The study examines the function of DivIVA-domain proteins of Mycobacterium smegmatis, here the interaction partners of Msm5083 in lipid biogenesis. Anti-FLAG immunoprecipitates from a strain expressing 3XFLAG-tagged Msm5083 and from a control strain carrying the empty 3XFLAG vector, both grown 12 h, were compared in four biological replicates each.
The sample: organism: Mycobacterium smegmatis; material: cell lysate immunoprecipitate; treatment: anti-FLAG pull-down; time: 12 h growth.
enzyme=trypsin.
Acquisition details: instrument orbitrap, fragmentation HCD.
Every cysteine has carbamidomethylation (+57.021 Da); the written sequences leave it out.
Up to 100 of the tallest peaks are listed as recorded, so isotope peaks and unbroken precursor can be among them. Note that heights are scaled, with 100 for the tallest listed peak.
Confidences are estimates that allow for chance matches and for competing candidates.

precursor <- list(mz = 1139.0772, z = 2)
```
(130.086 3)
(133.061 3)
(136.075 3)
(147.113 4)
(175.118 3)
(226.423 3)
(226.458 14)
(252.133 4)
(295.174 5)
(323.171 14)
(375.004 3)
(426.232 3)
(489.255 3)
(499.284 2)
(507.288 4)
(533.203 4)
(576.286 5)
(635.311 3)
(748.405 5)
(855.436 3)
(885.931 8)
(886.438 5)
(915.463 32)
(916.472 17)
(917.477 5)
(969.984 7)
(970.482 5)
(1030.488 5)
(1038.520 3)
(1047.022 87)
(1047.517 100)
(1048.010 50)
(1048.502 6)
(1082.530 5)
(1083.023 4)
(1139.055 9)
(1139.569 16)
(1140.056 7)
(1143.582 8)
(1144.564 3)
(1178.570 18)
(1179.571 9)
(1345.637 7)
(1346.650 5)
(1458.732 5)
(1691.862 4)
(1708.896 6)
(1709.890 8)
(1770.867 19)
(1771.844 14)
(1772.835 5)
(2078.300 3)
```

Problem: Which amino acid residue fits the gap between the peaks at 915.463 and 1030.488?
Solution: Between the peaks lies a gap of 115.025, matching aspartate (D), for which the residue mass is 115.027.

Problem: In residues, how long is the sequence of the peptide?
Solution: A total of 22 residues.

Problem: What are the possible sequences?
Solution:
#1 LAPGPAPSQLSDIDPEISGAWR, confident, 99%

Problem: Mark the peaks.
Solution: 175.12 [y1] | 252.13 [internal-PGP] | 323.17 [internal-APGP] | 426.23 [internal-PSQL] | 489.26 [y4] | 507.29 [b6] | 576.29 [y5] | 885.93 [y16++] | 886.44 [y16++ M+1] | 915.46 [y8] | 916.47 [y8 M+1] | 917.48 [y8 M+2] | 969.98 [y18++] | 970.48 [y18++ M+1] | 1030.49 [y9] | 1038.52 [y20-NH3++] | 1047.02 [y20++] | 1047.52 [y20++ M+1] | 1048.01 [y20++ M+2] | 1082.53 [y21++] | 1083.02 [y21++ M+1] | 1143.58 [y10] | 1345.64 [y12] | 1346.65 [y12 M+1] | 1458.73 [y13] | 1770.87 [y16] | 1771.84 [b18-NH3] | 1772.84 [b18-NH3 M+1]